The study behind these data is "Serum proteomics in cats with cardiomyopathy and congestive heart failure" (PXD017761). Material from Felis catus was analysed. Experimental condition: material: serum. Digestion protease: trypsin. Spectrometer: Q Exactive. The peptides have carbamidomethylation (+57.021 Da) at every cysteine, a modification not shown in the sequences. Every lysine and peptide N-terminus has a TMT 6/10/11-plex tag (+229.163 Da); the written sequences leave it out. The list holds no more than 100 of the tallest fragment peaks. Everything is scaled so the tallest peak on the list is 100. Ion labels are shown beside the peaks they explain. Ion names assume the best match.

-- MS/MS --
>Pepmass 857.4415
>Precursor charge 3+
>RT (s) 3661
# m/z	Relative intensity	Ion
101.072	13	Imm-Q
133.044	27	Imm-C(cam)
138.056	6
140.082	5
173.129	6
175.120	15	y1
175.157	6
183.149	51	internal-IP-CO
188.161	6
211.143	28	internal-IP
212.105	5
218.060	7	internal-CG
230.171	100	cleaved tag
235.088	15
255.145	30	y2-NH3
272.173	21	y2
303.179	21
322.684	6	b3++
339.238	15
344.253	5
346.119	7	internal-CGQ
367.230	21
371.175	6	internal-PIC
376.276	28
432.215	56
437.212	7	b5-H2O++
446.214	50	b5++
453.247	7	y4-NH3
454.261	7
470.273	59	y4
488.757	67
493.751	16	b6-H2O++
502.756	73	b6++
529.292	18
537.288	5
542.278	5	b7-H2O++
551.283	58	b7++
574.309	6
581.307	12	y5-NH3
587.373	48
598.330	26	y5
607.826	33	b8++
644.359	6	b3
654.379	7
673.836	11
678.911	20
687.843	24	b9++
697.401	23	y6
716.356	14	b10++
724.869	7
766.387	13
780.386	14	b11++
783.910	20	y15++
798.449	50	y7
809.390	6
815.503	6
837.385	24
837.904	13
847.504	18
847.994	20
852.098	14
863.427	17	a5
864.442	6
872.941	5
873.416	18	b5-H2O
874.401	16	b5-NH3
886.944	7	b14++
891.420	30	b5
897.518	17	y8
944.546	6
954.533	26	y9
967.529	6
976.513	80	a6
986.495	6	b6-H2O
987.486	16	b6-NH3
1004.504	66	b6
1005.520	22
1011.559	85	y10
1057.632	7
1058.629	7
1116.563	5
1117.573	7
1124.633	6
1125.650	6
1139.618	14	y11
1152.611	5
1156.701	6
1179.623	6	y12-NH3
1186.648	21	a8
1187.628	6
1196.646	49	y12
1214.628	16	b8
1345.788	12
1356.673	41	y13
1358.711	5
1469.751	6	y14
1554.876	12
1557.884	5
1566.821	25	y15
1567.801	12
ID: REECSIPICGQGGVTVQPTPR (99%)
Monoisotopic mass: 2569.2944 Da; Matched intensity: 68%; Cleavages seen: 16 of 20; Organism: Felis catus; Observed mass: 2569.303 Da